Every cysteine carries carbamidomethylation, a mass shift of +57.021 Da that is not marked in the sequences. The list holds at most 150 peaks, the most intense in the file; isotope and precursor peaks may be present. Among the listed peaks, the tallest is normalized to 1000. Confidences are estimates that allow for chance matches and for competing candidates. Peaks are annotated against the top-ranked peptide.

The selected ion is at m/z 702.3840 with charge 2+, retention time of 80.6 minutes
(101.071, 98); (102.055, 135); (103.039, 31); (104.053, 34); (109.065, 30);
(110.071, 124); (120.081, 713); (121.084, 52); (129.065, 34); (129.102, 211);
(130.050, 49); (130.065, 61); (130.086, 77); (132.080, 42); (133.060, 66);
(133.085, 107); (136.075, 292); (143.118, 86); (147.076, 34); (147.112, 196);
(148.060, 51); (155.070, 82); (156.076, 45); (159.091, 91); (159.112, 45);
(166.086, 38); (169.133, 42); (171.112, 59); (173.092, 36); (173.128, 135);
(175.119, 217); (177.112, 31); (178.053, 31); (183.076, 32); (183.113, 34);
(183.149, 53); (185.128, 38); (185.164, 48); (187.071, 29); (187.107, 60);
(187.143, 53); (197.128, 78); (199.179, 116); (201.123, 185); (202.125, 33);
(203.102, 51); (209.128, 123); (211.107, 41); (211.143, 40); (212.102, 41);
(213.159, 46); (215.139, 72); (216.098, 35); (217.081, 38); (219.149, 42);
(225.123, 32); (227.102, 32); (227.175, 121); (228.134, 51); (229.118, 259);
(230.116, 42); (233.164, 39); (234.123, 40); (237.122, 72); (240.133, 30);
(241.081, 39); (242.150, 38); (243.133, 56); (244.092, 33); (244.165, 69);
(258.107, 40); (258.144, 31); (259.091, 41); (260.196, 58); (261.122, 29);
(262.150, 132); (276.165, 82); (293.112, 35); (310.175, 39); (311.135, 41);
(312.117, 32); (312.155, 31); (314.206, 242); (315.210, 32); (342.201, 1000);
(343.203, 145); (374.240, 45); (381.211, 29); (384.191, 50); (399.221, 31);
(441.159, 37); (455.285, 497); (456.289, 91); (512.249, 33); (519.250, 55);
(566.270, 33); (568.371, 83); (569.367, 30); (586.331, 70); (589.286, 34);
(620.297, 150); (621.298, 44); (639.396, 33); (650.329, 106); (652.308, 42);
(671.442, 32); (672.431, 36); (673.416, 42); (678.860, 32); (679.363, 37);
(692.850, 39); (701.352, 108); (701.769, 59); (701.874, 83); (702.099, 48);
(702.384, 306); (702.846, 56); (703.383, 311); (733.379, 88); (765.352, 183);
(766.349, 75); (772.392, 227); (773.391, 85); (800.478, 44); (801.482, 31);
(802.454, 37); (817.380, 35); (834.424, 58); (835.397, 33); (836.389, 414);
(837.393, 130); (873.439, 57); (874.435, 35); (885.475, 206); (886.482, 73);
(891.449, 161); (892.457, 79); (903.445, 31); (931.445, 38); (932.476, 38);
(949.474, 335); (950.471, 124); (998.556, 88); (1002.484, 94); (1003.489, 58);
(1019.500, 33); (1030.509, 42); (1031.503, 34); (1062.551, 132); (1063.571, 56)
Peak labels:
- 342.20: b3
- 455.29: b4
- 836.39: y7
- 949.47: y8
- 702.38: precursor 2+
- 229.12: b2
- 314.21: a3
- 772.39: y7-CH4SO
- 175.12: y1
- 885.48: y8-CH4SO
- 201.12: a2
- 765.35: y6
- 343.20: b3 iso1
- 102.06: a1
- 262.15: y2
- 1062.55: y9
- 837.39: y7 iso1
- 950.47: y8 iso1
- 701.35: y6-CH4SO
- 650.33: y5
- 101.07: imm(Q)
- 456.29: b4 iso1
- 998.56: y9-CH4SO
- 773.39: y7-CH4SO iso1
- 568.37: b5
- 766.35: y6 iso1
- 886.48: y8-CH4SO iso1
- 586.33: y5-CH4SO
- 130.05: b1
- 211.11: b2-H2O
- 104.05: imm(M)
- 202.13: a2 iso1
- 315.21: a3 iso1
Candidates, best first: {"[+27.9949]-TVLLLADQM[+15.9949]ISR": 0.90}
Modified residues: formylation on the N-terminus and oxidation on M9
Theoretical neutral mass: 1402.7490 Da
Precursor error: +3.2 ppm
Cleavages seen: 9 of 11
Precursor neutral mass: 1402.753 Da
Residues the ladder does not order: Q8-I10

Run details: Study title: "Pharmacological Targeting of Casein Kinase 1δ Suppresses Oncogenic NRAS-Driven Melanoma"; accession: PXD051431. The sample under study is from Homo sapiens. The sample: material: cells; treatment: bait: FLAG-S-USP46; extract: tandem affinity purification (anti-FLAG then S-protein). Proteolysis was carried out with trypsin. Acquisition details: instrument Q Exactive, fragmentation HCD.